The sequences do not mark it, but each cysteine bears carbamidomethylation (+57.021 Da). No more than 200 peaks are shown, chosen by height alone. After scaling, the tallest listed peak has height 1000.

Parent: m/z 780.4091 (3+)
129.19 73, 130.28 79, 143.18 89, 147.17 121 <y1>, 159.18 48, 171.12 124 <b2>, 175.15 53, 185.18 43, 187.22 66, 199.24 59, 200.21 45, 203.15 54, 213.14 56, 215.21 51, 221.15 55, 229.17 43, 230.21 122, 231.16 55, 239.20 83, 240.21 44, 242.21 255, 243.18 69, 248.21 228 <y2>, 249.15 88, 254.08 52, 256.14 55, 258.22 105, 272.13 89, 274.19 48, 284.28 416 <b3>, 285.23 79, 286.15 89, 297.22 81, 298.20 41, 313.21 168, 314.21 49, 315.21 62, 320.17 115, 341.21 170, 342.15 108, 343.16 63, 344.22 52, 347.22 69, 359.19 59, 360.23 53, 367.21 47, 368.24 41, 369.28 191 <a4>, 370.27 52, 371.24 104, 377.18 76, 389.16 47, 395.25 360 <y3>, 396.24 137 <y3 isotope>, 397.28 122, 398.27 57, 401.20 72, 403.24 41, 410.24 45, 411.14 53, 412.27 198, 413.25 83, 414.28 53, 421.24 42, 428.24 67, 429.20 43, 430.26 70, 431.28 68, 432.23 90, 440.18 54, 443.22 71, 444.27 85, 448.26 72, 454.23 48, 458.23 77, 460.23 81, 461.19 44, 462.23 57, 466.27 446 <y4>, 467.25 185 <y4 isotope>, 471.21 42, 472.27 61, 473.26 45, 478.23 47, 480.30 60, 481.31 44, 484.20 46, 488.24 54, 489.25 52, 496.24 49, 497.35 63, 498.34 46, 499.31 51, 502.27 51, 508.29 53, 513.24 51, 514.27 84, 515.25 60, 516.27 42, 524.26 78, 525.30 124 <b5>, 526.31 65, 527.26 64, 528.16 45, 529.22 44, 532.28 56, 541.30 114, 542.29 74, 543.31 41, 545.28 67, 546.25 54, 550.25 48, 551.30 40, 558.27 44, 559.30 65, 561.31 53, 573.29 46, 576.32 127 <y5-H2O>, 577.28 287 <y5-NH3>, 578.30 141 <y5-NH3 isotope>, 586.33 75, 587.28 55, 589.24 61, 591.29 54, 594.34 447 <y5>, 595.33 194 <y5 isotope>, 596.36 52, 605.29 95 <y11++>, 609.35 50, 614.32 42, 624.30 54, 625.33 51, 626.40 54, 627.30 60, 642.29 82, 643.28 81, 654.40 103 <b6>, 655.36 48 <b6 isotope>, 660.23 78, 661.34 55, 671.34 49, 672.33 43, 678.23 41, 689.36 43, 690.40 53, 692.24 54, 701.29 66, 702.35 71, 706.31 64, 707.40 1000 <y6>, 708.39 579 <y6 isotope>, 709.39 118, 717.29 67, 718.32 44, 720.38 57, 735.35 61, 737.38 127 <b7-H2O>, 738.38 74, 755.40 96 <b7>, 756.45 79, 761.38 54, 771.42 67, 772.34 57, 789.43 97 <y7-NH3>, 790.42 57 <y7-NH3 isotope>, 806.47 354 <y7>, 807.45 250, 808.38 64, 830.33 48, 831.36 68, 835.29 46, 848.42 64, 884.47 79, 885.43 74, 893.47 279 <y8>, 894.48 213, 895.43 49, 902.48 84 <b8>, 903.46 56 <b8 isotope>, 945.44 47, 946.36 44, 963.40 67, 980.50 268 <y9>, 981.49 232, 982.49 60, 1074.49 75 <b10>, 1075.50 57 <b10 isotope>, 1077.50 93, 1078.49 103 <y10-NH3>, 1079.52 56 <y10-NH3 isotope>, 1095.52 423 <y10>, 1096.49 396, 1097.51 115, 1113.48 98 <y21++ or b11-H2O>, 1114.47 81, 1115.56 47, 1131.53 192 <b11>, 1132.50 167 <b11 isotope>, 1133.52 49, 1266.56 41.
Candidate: IGLIQETFGDGLDSSVLQAFTK
Probability: 99%
Chemical formula: C105H167N25O35; Calculated monoisotopic mass: 2338.2056 Da; Precursor error: -0.1 ppm; Share of listed intensity explained: 41%; Bonds covered: 18 of 21; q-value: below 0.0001; Source protein: Glutamyl-tRNA(Gln) amidotransferase subunit A (gatA, Q113L8); Precursor neutral mass: 2338.205 Da; Stretches of unproven order: I1-G2, I4-Q5, G9-D10

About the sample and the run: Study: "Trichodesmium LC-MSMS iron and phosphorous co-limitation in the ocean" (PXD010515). Origin (species): Trichodesmium erythraeum IMS101. Conditions of this sample: strain: IMS101. Proteins were subjected to digestion with trypsin. Measured on Orbitrap Fusion. The fragment scans are low resolution (about ±0.5 m/z).